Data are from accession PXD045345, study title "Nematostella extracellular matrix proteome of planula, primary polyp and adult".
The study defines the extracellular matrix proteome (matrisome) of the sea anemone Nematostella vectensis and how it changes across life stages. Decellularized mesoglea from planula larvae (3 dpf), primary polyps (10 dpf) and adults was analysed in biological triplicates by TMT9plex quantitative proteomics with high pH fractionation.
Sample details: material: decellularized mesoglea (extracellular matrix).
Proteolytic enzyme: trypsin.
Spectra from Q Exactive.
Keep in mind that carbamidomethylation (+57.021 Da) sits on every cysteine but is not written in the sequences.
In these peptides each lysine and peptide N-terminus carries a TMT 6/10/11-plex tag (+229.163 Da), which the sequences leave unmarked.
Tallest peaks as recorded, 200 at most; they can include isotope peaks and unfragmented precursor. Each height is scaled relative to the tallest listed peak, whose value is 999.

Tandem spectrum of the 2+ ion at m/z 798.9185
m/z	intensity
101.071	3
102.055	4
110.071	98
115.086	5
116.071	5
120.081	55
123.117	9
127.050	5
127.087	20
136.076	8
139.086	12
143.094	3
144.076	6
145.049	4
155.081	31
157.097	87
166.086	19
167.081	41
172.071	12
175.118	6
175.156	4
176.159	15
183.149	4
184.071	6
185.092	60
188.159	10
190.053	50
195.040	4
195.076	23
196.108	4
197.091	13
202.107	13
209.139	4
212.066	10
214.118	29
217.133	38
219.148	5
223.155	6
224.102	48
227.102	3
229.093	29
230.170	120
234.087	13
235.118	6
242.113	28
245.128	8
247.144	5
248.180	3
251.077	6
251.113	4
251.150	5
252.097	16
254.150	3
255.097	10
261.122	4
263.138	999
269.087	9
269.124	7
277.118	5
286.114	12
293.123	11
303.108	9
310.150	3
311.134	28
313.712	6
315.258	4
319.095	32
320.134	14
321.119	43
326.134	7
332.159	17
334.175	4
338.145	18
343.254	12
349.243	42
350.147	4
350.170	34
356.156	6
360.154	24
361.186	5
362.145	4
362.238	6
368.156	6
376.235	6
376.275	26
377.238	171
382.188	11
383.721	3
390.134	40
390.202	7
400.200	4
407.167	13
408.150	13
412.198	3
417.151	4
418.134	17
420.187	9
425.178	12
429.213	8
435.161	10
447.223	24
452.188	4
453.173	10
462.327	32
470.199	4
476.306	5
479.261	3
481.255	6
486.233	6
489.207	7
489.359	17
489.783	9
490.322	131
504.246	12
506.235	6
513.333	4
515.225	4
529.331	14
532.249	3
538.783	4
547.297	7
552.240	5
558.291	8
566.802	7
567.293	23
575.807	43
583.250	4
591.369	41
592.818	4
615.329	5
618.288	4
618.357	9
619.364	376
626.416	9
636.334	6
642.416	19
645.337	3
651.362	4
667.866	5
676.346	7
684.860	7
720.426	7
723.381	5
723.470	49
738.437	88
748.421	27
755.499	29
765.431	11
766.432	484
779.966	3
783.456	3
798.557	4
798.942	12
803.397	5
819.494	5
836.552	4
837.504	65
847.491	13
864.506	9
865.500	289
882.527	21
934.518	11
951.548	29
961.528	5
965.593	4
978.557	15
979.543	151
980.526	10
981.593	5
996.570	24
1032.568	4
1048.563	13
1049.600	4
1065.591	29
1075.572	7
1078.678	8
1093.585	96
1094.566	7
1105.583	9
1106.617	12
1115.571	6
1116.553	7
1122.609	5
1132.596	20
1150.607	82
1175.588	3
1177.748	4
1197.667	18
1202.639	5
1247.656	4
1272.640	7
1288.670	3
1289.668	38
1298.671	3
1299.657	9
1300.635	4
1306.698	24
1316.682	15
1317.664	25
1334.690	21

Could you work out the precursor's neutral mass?
Taking the proton mass 1.00728 off the m/z and then multiplying by 2 gives 1595.822 Da.

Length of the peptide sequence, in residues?
Peptide length = 12 residues.

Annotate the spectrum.
102.055: Imm-E
120.081: Imm-F
127.087: int(GP-CO)
144.076: int(NG-CO)
155.081: int(GP)
157.097: int(PS-CO)
166.086: y1
167.081: int(PS-H2O)
172.071: int(NG)
185.092: int(PS)
214.118: int(VN)
219.148: int(FV-CO)
224.102: int(GPS-H2O)
229.093: int(NN)
230.170: intact tag
242.113: int(GPS)
245.128: y2-H2O
247.144: int(FV)
263.138: y2
269.124: int(NGP)
277.118: int(EF)
286.114: int(NNG)
332.159: y3-H2O
349.243: a1
350.170: y3
356.156: int(NGPS)
361.186: int(FVN)
377.238: b1
390.202: int(IEF)
429.213: y4-H2O
447.223: y4
462.327: a2
486.233: y5-H2O
490.322: b2
504.246: y5
591.369: a3
618.288: y6
619.364: b3
738.437: a4
748.421: b4-H2O
766.432: b4
837.504: a5
847.491: b5-H2O
865.500: b5
951.548: a6
961.528: b6-H2O
979.543: b6
1065.591: a7
1075.572: b7-H2O
1093.585: b7
1122.609: a8
1132.596: b8-H2O
1150.607: b8
1247.656: b9
1306.698: a10
1316.682: b10-H2O
1317.664: b10-NH3
1334.690: b10

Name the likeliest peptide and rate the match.
FIEFVNNGPSPF
Probability: 99%
Could also be: n/a